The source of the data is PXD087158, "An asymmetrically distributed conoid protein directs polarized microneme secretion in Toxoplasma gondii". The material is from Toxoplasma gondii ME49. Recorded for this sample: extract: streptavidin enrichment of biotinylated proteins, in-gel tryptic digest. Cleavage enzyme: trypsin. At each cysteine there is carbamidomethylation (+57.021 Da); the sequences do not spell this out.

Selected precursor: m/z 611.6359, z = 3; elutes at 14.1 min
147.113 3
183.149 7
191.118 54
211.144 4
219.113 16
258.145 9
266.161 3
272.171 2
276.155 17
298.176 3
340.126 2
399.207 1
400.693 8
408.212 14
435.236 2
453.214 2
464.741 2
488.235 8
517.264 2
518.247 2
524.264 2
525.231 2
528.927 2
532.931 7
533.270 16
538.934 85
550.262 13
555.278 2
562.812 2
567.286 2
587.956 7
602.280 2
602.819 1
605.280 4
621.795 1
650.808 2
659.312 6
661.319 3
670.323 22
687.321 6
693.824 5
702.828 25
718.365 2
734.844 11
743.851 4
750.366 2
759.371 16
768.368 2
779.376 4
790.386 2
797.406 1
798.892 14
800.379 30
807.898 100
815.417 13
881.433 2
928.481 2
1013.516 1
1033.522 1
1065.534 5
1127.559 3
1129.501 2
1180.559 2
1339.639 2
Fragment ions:
y1 147.113
internal-PL-CO 183.149
a2 191.118
internal-PL 211.144
b2 219.113
y2-H2O 258.145
internal-HK 266.161
y2 276.155
internal-PLS 298.176
internal-SHD 340.126
y7++ 400.693
internal-PLSH 435.236
b8++ 453.214
y8++ 464.741
y4 488.235
b9++ 517.264
internal-HDHK 518.247
y9-H2O++ 524.264
internal-PTNPD 525.231
y9++ 533.270
y14+++ 538.934
internal-PLSHD 550.262
y15+++ 587.956
y5 602.280
y11++ 659.312
internal-PLSHDH 687.321
y12-H2O++ 693.824
y12++ 702.828
y13++ 759.371
b7 768.368
b14++ 779.376
y14-H2O++ 798.892
y7 800.379
y14++ 807.898
y15++ 881.433
y8 928.481
b9 1033.522
y9 1065.534
y10 1180.559
Sequence: AFPLSHDHKPTNPDEK - 0.99
Modifications: none
Monoisotopic mass: 1831.8853 Da
Intensity explained: 82%
Bond coverage: 13 of 15
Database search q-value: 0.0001
Observed mass: 1831.886 Da
Stretches of unproven order: P10-T11, P13-D14